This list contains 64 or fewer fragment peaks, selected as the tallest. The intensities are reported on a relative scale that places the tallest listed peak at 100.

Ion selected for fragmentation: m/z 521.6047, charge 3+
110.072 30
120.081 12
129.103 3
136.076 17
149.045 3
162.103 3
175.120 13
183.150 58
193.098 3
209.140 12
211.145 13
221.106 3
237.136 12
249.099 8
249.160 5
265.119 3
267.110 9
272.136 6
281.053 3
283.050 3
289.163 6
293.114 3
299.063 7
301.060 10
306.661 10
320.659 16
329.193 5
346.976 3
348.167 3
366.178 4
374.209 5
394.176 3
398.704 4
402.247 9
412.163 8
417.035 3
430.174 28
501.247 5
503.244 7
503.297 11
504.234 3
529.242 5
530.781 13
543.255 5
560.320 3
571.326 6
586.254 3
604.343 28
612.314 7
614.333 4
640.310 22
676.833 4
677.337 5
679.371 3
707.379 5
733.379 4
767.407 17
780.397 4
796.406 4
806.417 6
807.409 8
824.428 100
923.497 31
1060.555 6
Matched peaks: imm. H at 110.072 | imm. Y at 136.076 | y1+ at 175.120 | a2+ at 183.150 | int HV-CO at 209.140 | b2+ at 211.145 | int HV at 237.136 | int EH-H2O at 249.099 | int YT at 265.119 | int EH at 267.110 | y2-NH3+ at 272.136 | y2+ at 289.163 | int YE at 293.114 | b5++ at 320.659 | int EHV-H2O at 348.167 | int EHV at 366.178 | b3+ at 374.209 | b7++ at 398.704 | y3+ at 402.247 | int YEH-H2O at 412.163 | int YEH at 430.174 | y4+ at 503.297 | int YEHV at 529.242 | y9++ at 530.781 | int IYEH at 543.255 | y5+ at 604.343 | a5+ at 612.314 | b5+ at 640.310 | y11++ at 676.833 | y11++ iso1 at 677.337 | y12++ at 733.379 | y6+ at 767.407 | b7+ at 796.406 | y7-H2O+ at 806.417 | y7-NH3+ at 807.409 | y7+ at 824.428 | y8+ at 923.497 | y9+ at 1060.555
Peptide: PIYEHVGYTTLNR
Confidence: very strong, 99%
Chemical formula: C71H107N19O21; Theoretical neutral mass: 1561.7889 Da; Matched intensity: 82%; Cleavages seen: 12 of 12; Taxon: Homo sapiens; Order taken from the database: none

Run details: Species: Homo sapiens. The fragments were produced by HCD.